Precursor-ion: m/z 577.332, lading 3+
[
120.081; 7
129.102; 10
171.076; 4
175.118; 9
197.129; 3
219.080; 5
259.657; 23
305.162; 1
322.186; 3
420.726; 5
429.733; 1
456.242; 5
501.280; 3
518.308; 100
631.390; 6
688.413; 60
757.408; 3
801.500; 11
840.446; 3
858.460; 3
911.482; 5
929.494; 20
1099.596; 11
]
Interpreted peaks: {"y1": 175.118, "y2": 322.186, "y4": 518.308, "y4^2": 259.657, "y5": 631.390, "y6": 688.413, "y7": 801.500, "b7": 757.408, "b8": 858.460, "b8^2": 429.733, "b9": 929.494, "b11": 1099.596, "y2-NH3": 305.162, "y4-NH3": 501.280, "b8-H2O": 840.446, "b8-H2O^2": 420.726, "b9-H2O": 911.482, "b9-H2O^2": 456.242, "int(PV)": 197.129, "immonium F": 120.081}
Leading candidate: IGTKDLETALGIPVFR
Match probability: 99%
Could also be: n/a
Mods: none | Molecular formula: C79H132N20O23 | Calculated mass: 1728.9774 Da | Share of listed intensity explained: 94% | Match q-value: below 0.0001 | Protein: Lon protease (lon-I, Q88MX5) | Residues whose order the peaks leave open: I1-E7, P13-V14

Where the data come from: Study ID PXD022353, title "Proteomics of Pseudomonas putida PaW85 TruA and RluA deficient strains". Source organism: Pseudomonas putida KT2440. Conditions of this sample: strain: PaW85 (KT2440 isogenic); material: whole cells; genotype: truA deletion; medium: M9 glucose + casamino acids; time: mid-log phase. Enzymatic digestion was performed using trypsin. Recorded on LTQ Orbitrap XL.